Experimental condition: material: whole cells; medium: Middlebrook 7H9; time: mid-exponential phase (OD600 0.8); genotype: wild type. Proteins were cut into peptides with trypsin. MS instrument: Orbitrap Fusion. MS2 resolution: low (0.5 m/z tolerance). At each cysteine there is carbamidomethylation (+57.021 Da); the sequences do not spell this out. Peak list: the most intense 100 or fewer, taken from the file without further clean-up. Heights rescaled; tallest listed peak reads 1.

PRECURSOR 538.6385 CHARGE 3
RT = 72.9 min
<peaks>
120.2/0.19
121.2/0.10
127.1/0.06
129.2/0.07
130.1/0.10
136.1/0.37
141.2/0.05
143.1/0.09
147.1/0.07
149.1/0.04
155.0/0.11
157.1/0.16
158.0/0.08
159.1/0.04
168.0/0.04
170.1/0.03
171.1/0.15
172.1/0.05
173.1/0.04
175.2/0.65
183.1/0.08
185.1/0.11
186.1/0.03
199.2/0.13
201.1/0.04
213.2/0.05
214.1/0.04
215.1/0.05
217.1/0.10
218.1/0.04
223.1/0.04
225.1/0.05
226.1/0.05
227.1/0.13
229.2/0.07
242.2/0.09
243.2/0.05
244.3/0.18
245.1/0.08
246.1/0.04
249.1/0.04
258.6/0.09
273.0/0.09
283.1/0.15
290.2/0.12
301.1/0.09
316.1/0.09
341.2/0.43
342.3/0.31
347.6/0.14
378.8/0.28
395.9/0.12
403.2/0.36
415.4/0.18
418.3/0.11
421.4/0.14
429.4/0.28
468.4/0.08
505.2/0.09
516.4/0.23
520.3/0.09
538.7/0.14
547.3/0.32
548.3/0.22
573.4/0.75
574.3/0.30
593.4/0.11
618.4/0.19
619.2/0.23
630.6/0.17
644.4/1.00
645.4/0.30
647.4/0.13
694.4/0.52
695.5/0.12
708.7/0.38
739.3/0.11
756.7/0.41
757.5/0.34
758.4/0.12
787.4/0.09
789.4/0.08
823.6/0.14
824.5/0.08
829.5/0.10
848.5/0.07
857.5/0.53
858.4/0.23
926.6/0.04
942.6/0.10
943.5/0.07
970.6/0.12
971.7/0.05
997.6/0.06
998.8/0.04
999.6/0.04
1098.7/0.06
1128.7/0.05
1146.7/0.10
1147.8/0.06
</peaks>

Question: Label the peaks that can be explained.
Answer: y1 +R at 175.2; y2 +D at 290.2; y3 +I at 403.2; y4 +L at 516.4; y4^2 at 258.6; y5 +G at 573.4; y6 +A at 644.4; y10 at 1146.7; y12^2 +IR at 708.7; y13^2 +P at 756.7; y13^3 at 505.2; b2 +TP at 199.2; b4 +IR at 468.4; b6 +PE at 694.4; b7 +Y at 857.5; b7^2 at 429.4; b8 +L at 970.6; b10 +AG at 1098.7; y1-H2O at 157.1; b5-H2O at 547.3; a2 at 171.1; Y immonium at 136.1; y5 isotope at 574.3; y6 isotope at 645.4; b6 isotope at 695.5; b7 isotope at 858.4; b8 isotope at 971.7; y10 isotope at 1147.8

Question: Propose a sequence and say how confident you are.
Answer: TPIRPEYLAGLIDR
Posterior probability: 99%